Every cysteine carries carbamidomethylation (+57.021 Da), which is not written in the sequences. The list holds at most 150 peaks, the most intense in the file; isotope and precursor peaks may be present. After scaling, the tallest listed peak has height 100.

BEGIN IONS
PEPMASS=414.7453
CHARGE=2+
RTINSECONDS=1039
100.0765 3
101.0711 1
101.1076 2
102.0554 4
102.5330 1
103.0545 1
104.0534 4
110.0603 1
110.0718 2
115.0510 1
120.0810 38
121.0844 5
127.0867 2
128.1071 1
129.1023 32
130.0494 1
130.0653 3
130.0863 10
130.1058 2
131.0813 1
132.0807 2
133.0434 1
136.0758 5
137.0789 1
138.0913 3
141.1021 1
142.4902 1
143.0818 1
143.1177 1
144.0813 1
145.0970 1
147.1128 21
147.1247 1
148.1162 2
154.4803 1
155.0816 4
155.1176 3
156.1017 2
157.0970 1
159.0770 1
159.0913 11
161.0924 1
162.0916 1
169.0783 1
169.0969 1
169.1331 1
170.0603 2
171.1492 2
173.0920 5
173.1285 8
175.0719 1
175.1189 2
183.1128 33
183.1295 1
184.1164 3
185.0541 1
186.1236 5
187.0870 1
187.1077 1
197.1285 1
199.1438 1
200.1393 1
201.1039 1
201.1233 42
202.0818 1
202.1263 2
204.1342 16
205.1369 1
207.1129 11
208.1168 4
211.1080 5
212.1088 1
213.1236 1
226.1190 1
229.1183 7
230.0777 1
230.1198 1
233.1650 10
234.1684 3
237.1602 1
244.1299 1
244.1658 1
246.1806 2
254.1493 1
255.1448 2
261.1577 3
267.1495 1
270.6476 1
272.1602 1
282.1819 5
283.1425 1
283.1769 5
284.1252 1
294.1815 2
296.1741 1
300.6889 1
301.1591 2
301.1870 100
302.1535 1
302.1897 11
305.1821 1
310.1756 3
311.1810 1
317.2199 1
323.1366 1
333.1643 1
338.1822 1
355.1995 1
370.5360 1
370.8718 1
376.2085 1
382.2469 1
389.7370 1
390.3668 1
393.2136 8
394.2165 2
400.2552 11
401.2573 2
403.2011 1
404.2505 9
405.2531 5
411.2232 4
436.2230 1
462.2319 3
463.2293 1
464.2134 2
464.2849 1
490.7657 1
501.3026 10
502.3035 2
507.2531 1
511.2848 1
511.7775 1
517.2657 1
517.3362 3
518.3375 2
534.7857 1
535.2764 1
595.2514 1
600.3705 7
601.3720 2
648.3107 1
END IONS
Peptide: EVVTVPGK, near certain
Calculated mass: 827.4753 Da | Intensity explained: 54% | Backbone bonds with an ion: 6 of 7 | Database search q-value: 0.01 | Protein match: Complement C4-B (LOC106581002, A0A1S3NRS7) | Residues: 881-888 | Organism: Salmo salar | Order taken from the database: E1-V2
Fragment annotation: 301.1870 y3, 201.1233 a2, 129.1023 y1-H2O, 147.1128 y1, 204.1342 y2, 400.2552 y4, 302.1897 y3 isotope, 501.3026 y5, 130.0863 y1-NH3, 600.3705 y6, 229.1183 b2, 283.1769 y3-H2O, 211.1080 b2-H2O, 186.1236 y2-H2O, 411.2232 b4-H2O, 155.0816 internal PG, 102.0554 a1, 310.1756 b3-H2O, 202.1263 a2 isotope, 171.1492 internal VV-CO, 502.3035 y5 isotope, 148.1162 y1 isotope, 401.2573 y4 isotope, 127.0867 internal PG-CO, 601.3720 y6 isotope, 101.1076 immonium K, 199.1438 internal VV, 254.1493 internal VPG, 205.1369 y2 isotope, 169.1331 internal VP-CO, 300.6889 y6 2+, 187.1077 y2-NH3, 197.1285 internal VP, 355.1995 internal TVPG, 230.1198 b2 isotope, 382.2469 y4-H2O, 311.1810 b3-H2O isotope, 212.1088 b2-H2O isotope

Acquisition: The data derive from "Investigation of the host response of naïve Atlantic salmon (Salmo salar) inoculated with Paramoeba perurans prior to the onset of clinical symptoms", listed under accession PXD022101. Species sampled: Salmo salar. Sample details: material: blood serum. Digestion protease: trypsin. For these measurements the instrument was Q Exactive and fragmentation was done by HCD.